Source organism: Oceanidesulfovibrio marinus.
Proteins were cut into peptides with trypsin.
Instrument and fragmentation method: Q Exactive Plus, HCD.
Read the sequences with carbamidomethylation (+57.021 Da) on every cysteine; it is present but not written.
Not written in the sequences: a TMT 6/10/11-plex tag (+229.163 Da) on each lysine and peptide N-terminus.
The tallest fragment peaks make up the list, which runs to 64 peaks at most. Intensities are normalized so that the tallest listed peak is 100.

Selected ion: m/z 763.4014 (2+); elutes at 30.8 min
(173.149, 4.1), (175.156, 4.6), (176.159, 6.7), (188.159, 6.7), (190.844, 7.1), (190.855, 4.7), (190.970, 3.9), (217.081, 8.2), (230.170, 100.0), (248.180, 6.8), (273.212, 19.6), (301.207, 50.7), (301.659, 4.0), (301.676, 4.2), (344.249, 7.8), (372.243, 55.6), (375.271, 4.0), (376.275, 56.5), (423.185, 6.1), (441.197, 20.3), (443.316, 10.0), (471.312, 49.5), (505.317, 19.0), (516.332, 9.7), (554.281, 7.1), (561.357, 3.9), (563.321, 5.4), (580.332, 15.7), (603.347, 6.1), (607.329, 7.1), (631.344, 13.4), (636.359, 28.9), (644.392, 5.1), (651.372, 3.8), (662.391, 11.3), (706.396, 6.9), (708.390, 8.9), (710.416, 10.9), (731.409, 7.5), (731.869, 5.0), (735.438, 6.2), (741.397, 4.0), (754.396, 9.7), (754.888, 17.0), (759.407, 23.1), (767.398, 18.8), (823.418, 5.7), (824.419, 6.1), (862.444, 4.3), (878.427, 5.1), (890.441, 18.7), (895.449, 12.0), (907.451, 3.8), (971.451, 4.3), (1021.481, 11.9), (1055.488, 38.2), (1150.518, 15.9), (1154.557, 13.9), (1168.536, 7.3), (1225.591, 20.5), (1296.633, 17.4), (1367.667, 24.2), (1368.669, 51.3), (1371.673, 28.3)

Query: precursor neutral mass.
Neutral mass = 2 × (m/z − 1.00728) = 1524.788 Da.

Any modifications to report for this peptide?
Modifications to report: none.

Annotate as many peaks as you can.
376.275 y1; 505.317 y2; 636.359 y3; 767.398 y4; 895.449 y5; 1055.488 y6; 1154.557 y7; 1225.591 y8; 301.207 b1; 372.243 b2; 471.312 b3; 631.344 b4; 759.407 b5; 890.441 b6; 1021.481 b7; 1150.518 b8; 878.427 y5-NH3; 741.397 b5-H2O; 273.212 a1; 344.249 a2; 443.316 a3; 603.347 a4; 731.409 a5; 862.444 a6; 754.396 precursor-H2O^2; 754.888 precursor-NH3^2; 230.170 intact tag

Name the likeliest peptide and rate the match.
AAVCQMMEK [99%]

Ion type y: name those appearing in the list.
y1, y2, y3, y4, y5, y6, y7 and y8.

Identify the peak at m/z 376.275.
The peak at m/z 376.275 is y1: the last residue (K), charge 1+.